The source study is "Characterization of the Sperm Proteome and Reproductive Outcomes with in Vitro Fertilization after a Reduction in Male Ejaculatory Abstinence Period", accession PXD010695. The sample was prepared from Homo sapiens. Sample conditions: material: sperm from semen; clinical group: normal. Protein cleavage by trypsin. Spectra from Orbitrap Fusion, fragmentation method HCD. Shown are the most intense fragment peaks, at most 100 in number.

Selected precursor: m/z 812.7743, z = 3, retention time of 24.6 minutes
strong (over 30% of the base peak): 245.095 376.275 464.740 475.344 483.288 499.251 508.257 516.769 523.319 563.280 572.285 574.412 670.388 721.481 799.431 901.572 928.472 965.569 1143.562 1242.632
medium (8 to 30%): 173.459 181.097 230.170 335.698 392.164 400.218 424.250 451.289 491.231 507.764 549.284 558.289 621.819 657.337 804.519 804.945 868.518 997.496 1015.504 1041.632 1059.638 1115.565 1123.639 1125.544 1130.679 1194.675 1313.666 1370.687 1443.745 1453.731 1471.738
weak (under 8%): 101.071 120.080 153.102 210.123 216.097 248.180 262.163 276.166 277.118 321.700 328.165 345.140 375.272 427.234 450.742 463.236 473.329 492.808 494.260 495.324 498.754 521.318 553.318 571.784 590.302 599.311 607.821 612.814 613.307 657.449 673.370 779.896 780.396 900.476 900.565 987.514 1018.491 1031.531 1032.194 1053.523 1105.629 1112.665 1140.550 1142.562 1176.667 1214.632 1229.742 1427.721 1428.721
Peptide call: [TMT6plex]-GHVFEESQVAGTPM[Oxidation]FVVK[TMT6plex]
Confidence: secure
PTMs: a TMT 6/10/11-plex tag on the N-terminus, oxidation on M14 and a TMT 6/10/11-plex tag on K18
Theoretical neutral mass: 2435.2925 Da
Source protein: Elongation factor 2 (EEF2, P13639)
Location: 768-785
Order not fixed by the main ion series: G1-H2
Ion assignments: 901.572 -> y6-CH4SO | 572.285 -> b8^2+ | 475.344 -> y2 | 563.280 -> b8-H2O^2+ | 721.481 -> y4 | 965.569 -> y6 | 376.275 -> y1 | 464.740 -> b6^2+ | 483.288 -> y6^2+ | 574.412 -> y3 | 1143.562 -> b8 | 523.319 -> b3 | 499.251 -> b7-H2O^2+ | 928.472 -> b6 | 799.431 -> b5 | 508.257 -> b7^2+ | 245.095 -> int. PM[Oxidation] | 670.388 -> b4 | 1242.632 -> b9 | 1015.504 -> b7 | 1313.666 -> b10 | 621.819 -> b9^2+ | 400.218 -> b5^2+ | 230.170 -> intact tag | 1059.638 -> y8-CH4SO | 1123.639 -> y8 | 424.250 -> b2 | 804.519 -> y5-CH4SO | 1471.738 -> b12 | 1453.731 -> b12-H2O | 1370.687 -> b11 | 868.518 -> y5 | 997.496 -> b7-H2O | 451.289 -> y6-CH4SO^2+ | 491.231 -> int. PM[Oxidation]FV | 1130.679 -> y9-CH4SO | 1194.675 -> y9 | 392.164 -> int. PM[Oxidation]F | 1125.544 -> b8-H2O | 657.337 -> b10^2+ | 1115.565 -> a8 | 1443.745 -> a12 | 335.698 -> b4^2+ | 553.318 -> y8-H2O^2+ | 101.071 -> Q immonium | 1105.629 -> y8-H2O | 900.476 -> a6 | 495.324 -> a3 | 216.097 -> int. SQ | 120.080 -> F immonium | 613.307 -> b9-NH3^2+ | 1214.632 -> a9 | 612.814 -> b9-H2O^2+ | 590.302 -> int. PM[Oxidation]FVV | 987.514 -> a7 | 1176.667 -> y9-H2O | 277.118 -> int. FE | 262.163 -> b3^2+ | 1229.742 -> y10-CH4SO | 345.140 -> int. ESQ